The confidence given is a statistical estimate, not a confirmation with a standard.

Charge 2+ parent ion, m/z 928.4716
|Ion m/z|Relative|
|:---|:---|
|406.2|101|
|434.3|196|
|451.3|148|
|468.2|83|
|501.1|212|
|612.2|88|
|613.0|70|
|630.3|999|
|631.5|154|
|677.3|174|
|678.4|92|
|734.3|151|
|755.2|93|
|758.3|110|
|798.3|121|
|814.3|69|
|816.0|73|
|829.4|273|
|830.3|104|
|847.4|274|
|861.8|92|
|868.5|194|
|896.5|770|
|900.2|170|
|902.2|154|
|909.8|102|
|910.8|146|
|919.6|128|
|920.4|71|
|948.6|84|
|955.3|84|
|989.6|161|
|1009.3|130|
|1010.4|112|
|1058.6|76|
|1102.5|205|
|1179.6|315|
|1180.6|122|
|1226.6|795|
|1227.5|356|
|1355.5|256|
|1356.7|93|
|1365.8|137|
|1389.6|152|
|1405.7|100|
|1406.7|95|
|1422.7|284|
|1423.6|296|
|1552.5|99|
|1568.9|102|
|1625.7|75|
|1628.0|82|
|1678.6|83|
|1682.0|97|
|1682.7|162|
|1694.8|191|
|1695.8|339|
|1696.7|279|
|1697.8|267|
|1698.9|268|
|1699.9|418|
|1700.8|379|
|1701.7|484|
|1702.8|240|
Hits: {"(+304.21)-EGGEGITYDELVNR": "99%"}
PTMs: an iTRAQ 8-plex tag on the N-terminus | Calculated mass: 1854.9266 Da | Precursor mass error: +1.1 ppm | Bond coverage: 9 of 13 | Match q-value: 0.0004 | Measured neutral mass: 1854.929 Da | Stretches of unproven order: G3-E4, Y8-D9, L11-N13
Fragment assignments: a1 (406.2), b1 (434.3), y4 (501.1), y5 (630.3), y5 iso1 (631.5), b4 (677.3), b4 iso1 (678.4), b5 (734.3), b6-H2O (829.4), b6-H2O iso1 (830.3), b6 (847.4), p-H2O 2+ (919.6), b7 (948.6), y8 (1009.3), y10 (1179.6), y10 iso1 (1180.6), b9 (1226.6), b9 iso1 (1227.5), b10 (1355.5), b10 iso1 (1356.7), y12 (1365.8), y13-NH3 (1405.7), y13-NH3 iso1 (1406.7), y13 (1422.7), y13 iso1 (1423.6), b13 (1682.0)

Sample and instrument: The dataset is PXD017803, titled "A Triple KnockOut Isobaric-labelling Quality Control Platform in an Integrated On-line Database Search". The sample comes from Saccharomyces cerevisiae. The digesting enzyme was trypsin. Ion dissociation was performed by CID. MS2 resolution: low (0.5 m/z tolerance).